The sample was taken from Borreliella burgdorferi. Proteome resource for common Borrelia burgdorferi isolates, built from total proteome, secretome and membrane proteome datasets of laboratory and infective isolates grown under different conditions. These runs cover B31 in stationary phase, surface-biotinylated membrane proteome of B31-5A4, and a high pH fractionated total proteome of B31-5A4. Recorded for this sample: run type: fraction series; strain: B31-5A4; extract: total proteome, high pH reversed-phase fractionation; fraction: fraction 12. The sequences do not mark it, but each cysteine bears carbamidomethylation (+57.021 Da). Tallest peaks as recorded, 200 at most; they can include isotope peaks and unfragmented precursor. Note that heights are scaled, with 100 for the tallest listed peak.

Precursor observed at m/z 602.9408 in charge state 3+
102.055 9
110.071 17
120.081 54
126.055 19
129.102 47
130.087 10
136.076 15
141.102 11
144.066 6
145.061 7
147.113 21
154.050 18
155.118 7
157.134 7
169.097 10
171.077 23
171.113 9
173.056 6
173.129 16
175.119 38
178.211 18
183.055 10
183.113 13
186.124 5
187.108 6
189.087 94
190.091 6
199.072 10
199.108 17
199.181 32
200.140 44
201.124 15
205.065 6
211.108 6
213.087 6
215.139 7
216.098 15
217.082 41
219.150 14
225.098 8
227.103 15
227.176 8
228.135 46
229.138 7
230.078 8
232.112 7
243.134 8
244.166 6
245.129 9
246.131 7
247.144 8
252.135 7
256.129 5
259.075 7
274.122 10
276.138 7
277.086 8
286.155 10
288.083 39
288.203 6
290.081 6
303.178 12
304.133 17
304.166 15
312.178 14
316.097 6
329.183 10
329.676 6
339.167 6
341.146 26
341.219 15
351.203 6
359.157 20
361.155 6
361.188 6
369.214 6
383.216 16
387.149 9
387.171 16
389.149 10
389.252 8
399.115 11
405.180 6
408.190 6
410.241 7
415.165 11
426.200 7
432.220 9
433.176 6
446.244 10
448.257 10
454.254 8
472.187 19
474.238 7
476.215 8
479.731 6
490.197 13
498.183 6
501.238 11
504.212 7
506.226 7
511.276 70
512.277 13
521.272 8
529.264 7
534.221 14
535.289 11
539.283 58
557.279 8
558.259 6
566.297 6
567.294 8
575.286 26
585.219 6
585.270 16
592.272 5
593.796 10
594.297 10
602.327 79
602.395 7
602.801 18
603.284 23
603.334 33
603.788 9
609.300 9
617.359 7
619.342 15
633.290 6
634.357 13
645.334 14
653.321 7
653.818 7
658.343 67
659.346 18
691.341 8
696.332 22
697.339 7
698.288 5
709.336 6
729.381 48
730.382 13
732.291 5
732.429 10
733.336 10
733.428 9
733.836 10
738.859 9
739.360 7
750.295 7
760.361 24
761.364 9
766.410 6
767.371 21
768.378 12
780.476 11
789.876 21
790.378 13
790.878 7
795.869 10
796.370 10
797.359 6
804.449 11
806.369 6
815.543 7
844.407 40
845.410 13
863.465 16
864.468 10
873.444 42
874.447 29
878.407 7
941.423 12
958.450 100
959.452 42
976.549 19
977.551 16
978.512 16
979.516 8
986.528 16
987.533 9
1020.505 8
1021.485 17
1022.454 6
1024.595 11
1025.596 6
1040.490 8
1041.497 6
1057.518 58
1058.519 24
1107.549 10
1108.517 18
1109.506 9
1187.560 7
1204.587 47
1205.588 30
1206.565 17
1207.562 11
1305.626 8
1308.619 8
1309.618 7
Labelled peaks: {"175.119": "y1", "312.178": "y2", "383.216": "y3", "454.254": "y4", "511.276": "y5", "658.343": "y6", "329.676": "y6^2", "729.381": "y7", "844.407": "y8", "958.450": "y9", "479.731": "y9^2", "1057.518": "y10", "529.264": "y10^2", "1204.587": "y11", "795.869": "y15^2", "217.082": "b2", "750.295": "b7", "941.423": "y9-NH3", "1040.490": "y10-NH3", "1187.560": "y11-NH3", "593.796": "y11-H2O^2", "199.072": "b2-H2O", "585.219": "b6-H2O", "732.291": "b7-H2O", "189.087": "a2", "276.138": "internal AFG", "288.083": "internal N[Deamidated]GD", "361.188": "internal FVN", "387.149": "internal N[Deamidated]GDV", "476.215": "internal FVND", "102.055": "Imm-E", "110.071": "Imm-H", "120.081": "Imm-F", "190.091": "a2 13C", "512.277": "y5 13C", "594.297": "y11-H2O^2 13C", "659.346": "y6 13C", "730.382": "y7 13C", "796.370": "y15^2 13C", "845.410": "y8 13C", "959.452": "y9 13C", "1041.497": "y10-NH3 13C", "1058.519": "y10 13C", "1205.588": "y11 13C"}
Candidate: SEN[Deamidated]GDVFVNDAFGAAHR, probability 99%
Modified residues: deamidation on N3 | Molecular formula: C77H111N23O28 | Mass error: +2.0 ppm | Explained intensity: 35% | Cleavages seen: 12 of 16 | Residues whose order the peaks leave open: S1-E2, N3-V6